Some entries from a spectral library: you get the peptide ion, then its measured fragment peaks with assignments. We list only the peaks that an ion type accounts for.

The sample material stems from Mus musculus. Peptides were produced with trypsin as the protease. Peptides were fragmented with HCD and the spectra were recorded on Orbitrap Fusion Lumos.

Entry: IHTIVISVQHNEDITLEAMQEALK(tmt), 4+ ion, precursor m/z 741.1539
- 187.144 8 (int(TI-CO))
- 215.139 9 (int(TI))
- 223.155 7 (a2+)
- 230.170 30 (whole tag)
- 243.134 6 (int(LE))
- 251.150 31 (b2+)
- 260.106 6 (int(MQ))
- 334.189 7 (b3-H2O+)
- 352.198 14 (b3+)
- 376.276 100 (y1+)
- 400.248 8 (y5-H2O++)
- 489.360 54 (y2+)
- 560.397 46 (y3+)
- 564.352 17 (b5+)
- 677.437 16 (b6+)
- 689.439 43 (y4+)
- 734.880 7 (b13-H2O++)
- 743.887 34 (b13++)
- 800.428 21 (b14++)
- 817.499 18 (y5+)
- 841.947 33 (b15-H2O++)
- 845.520 7 (b8-H2O+)
- 850.953 18 (b15++)
- 948.531 7 (y6+)
- 998.525 9 (b18-H2O++)
- 1019.571 8 (y7+)
Estimated confidence: high, 99%

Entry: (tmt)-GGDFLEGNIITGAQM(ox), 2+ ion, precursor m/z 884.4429
- 120.081 2 (Imm-F)
- 159.076 6 (int(TG))
- 166.053 10 (y1+)
- 200.103 5 (int(AQ))
- 230.113 5 (y2-CH4SO+)
- 230.170 7 (whole tag)
- 243.134 1 (int(LE))
- 257.124 2 (int(GAQ))
- 276.101 19 (y2-H2O+)
- 277.085 24 (y2-NH3+)
- 283.103 2 (int(EGN-H2O))
- 287.191 2 (b1+)
- 294.112 8 (y2+)
- 301.113 2 (int(EGN))
- 344.213 1 (b2+)
- 358.172 6 (y4-CH4SO+)
- 365.149 2 (y3+)
- 405.145 1 (y4-NH3+)
- 422.170 2 (y4+)
- 459.240 28 (b3+)
- 523.218 2 (y5+)
- 578.314 2 (a4+)
- 606.308 27 (b4+)
- 691.397 8 (a5+)
- 719.392 29 (b5+)
- 820.440 6 (a6+)
- 848.434 27 (b6+)
- 905.456 20 (b7+)
- 991.504 19 (a8+)
- 1001.488 4 (b8-H2O+)
- 1002.473 2 (b8-NH3+)
- 1019.499 100 (b8+)
- 1104.588 14 (a9+)
- 1114.569 2 (b9-H2O+)
- 1132.582 27 (b9+)
- 1217.671 2 (a10+)
- 1228.644 2 (b10-NH3+)
- 1245.667 10 (b10+)
- 1328.703 3 (b11-H2O+)
- 1346.714 3 (b11+)
- 1403.733 3 (b12+)
- 1474.770 1 (b13+)
Estimated confidence: high, 99%

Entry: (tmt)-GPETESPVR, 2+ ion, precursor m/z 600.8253
- 157.108 2 (y1-H2O+)
- 158.092 6 (y1-NH3+)
- 169.133 12 (int(PV-CO))
- 175.119 62 (y1+)
- 185.092 2 (int(SP))
- 197.128 9 (int(PV))
- 227.103 5 (int(PE))
- 230.170 53 (whole tag)
- 257.161 6 (y2-NH3+)
- 259.197 11 (a1+)
- 284.161 2 (int(SPV))
- 287.192 27 (b1+)
- 310.139 3 (int(PET-H2O))
- 328.150 2 (int(PET))
- 354.214 37 (y3-NH3+)
- 371.240 13 (y3+)
- 440.261 3 (y4-H2O+)
- 441.246 13 (y4-NH3+)
- 457.193 3 (int(PETE))
- 458.272 77 (y4+)
- 485.292 10 (a3+)
- 513.287 37 (b3+)
- 544.223 2 (int(PETES))
- 569.302 2 (y5-H2O+)
- 586.339 6 (a4+)
- 587.314 5 (y5+)
- 591.820 20 (parent-H2O++)
- 596.324 8 (b4-H2O+)
- 614.334 32 (b4+)
- 688.362 35 (y6+)
- 715.382 28 (a5+)
- 725.366 4 (b5-H2O+)
- 743.377 85 (b5+)
- 799.395 3 (y7-H2O+)
- 802.414 27 (a6+)
- 812.398 43 (b6-H2O+)
- 817.404 8 (y7+)
- 830.408 100 (b6+)
- 899.461 3 (a7+)
- 909.450 7 (b7-H2O+)
- 914.457 46 (y8+)
- 927.459 9 (b7+)
- 998.534 21 (a8+)
- 1026.525 22 (b8+)
Estimated confidence: high, 99%

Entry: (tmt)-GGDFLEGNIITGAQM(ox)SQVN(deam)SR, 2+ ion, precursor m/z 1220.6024
- 120.081 2 (Imm-F)
- 158.092 3 (y1-NH3+)
- 175.119 9 (y1+)
- 198.087 1 (int(SQ-H2O))
- 216.098 1 (int(SQ))
- 230.113 1 (int(TGA))
- 230.170 11 (whole tag)
- 244.140 2 (y2-H2O+)
- 245.124 5 (y2-NH3+)
- 262.151 100 (y2+)
- 287.192 2 (b1+)
- 316.218 1 (a2+)
- 344.213 2 (b2+)
- 359.168 2 (y3-H2O+)
- 360.152 3 (y3-NH3+)
- 377.178 12 (y3+)
- 458.237 1 (y4-H2O+)
- 459.220 1 (y4-NH3+)
- 459.240 40 (b3+)
- 578.314 4 (a4+)
- 604.305 3 (y5+)
- 606.309 15 (b4+)
- 691.337 3 (y6+)
- 691.398 7 (a5+)
- 719.393 15 (b5+)
- 774.375 2 (y7-CH4SO+)
- 820.441 6 (a6+)
- 848.435 19 (b6+)
- 905.456 9 (b7+)
- 991.505 8 (a8+)
- 1019.499 38 (b8+)
- 1030.490 4 (y10-CH4SO+)
- 1104.589 11 (a9+)
- 1114.572 1 (b9-H2O+)
- 1131.539 7 (y11-CH4SO+)
- 1132.583 21 (b9+)
- 1188.603 21 (parent-CH4SO++)
- 1217.673 2 (a10+)
- 1228.644 1 (b10-NH3+)
- 1244.623 6 (y12-CH4SO+)
- 1245.668 17 (b10+)
- 1328.702 2 (b11-H2O+)
- 1346.716 6 (b11+)
- 1357.707 3 (y13-CH4SO+)
- 1385.723 1 (b12-H2O+)
- 1403.738 4 (b12+)
- 1446.781 3 (a13+)
- 1471.749 2 (y14-CH4SO+)
- 1474.773 7 (b13+)
- 1528.772 8 (y15-CH4SO+)
- 1575.741 1 (y15-NH3+)
- 1602.833 3 (b14+)
- 1657.814 4 (y16-CH4SO+)
- 1770.893 2 (y17-CH4SO+)
- 1900.956 1 (b17-CH4SO+)
- 1917.972 3 (y18-CH4SO+)
Estimated confidence: high, 99%

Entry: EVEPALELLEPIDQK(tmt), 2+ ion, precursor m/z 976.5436
- 141.102 6 (int(PA-CO))
- 157.133 2 (int(AL-CO))
- 169.097 18 (int(PA))
- 185.128 2 (int(AL))
- 199.181 1 (int(LL-CO))
- 201.123 10 (a2+)
- 209.092 1 (int(EP-H2O))
- 211.108 3 (b2-H2O+)
- 215.139 2 (int(LE-CO))
- 227.103 7 (int(EP))
- 227.175 1 (int(LL))
- 229.118 5 (b2+)
- 230.170 14 (whole tag)
- 243.134 12 (int(LE))
- 280.130 1 (int(EPA-H2O))
- 282.181 15 (int(PAL))
- 298.140 4 (int(EPA))
- 314.171 3 (int(ALE))
- 326.171 2 (int(VEP))
- 338.208 2 (int(LEL-H2O))
- 340.151 3 (b3-H2O+)
- 340.187 1 (int(LEP))
- 356.218 6 (int(LEL))
- 358.161 3 (b3+)
- 376.276 14 (y1+)
- 411.224 28 (int(EPAL))
- 427.255 1 (int(ALEL))
- 437.203 6 (b4-H2O+)
- 485.261 2 (int(ELLE))
- 486.324 3 (y2-H2O+)
- 487.308 8 (y2-NH3+)
- 504.335 47 (y2+)
- 508.241 6 (b5-H2O+)
- 524.308 12 (int(PALEL))
- 526.251 2 (b5+)
- 602.335 1 (y3-NH3+)
- 619.362 20 (y3+)
- 621.324 1 (b6-H2O+)
- 637.392 3 (int(PALELL))
- 639.335 4 (b6+)
- 732.446 5 (y4+)
- 768.378 3 (b7+)
- 811.488 3 (y5-H2O+)
- 812.471 2 (y5-NH3+)
- 829.498 100 (y5+)
- 881.461 2 (b8+)
- 940.530 13 (y6-H2O+)
- 958.540 30 (y6+)
- 1053.614 1 (y7-H2O+)
- 1071.625 24 (y7+)
- 1166.697 1 (y8-H2O+)
- 1184.708 15 (y8+)
- 1295.741 3 (y9-H2O+)
- 1313.751 9 (y9+)
- 1426.835 4 (y10+)
- 1497.870 1 (y11+)
- 1594.924 2 (y12+)
Estimated confidence: high, 99%

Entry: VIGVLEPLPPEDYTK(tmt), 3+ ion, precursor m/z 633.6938
- 136.076 33 (Imm-Y)
- 157.097 6 (int(GV))
- 183.149 18 (int(PL-CO))
- 185.165 49 (a2+)
- 195.113 12 (int(PP))
- 199.108 20 (int(EP-CO))
- 211.144 18 (int(PL))
- 213.160 29 (b2+)
- 215.139 6 (int(LE-CO))
- 227.102 23 (int(EP))
- 230.170 36 (whole tag)
- 242.186 4 (a3+)
- 243.134 30 (int(LE))
- 270.181 62 (b3+)
- 324.155 16 (int(PPE))
- 340.187 13 (int(LEP))
- 341.255 13 (a4+)
- 342.130 33 (int(PED))
- 342.202 9 (int(VLE))
- 369.250 14 (b4+)
- 376.276 90 (y1+)
- 383.265 9 (int(IGVL))
- 399.224 17 (int(GVLE))
- 439.182 51 (int(PPED))
- 453.271 4 (int(LEPL))
- 454.338 4 (a5+)
- 459.312 3 (y2-H2O+)
- 477.323 100 (y2+)
- 482.253 7 (y6-H2O++)
- 482.334 5 (b5+)
- 491.259 29 (y6++)
- 505.192 6 (int(PEDY))
- 530.779 5 (y7-H2O++)
- 539.785 70 (y7++)
- 540.286 74 (y7++ isotope)
- 583.383 4 (a6+)
- 602.247 4 (int(PPEDY))
- 611.376 14 (b6+)
- 622.376 6 (y3-H2O+)
- 640.386 67 (y3+)
- 708.429 8 (b7+)
- 737.403 5 (y4-H2O+)
- 755.414 70 (y4+)
- 866.445 15 (y5-H2O+)
- 884.456 36 (y5+)
- 963.496 6 (y6-H2O+)
- 981.508 64 (y6+)
- 1060.550 6 (y7-H2O+)
- 1078.561 30 (y7+)
- 1079.564 31 (y7+ isotope)
Estimated confidence: high, 99%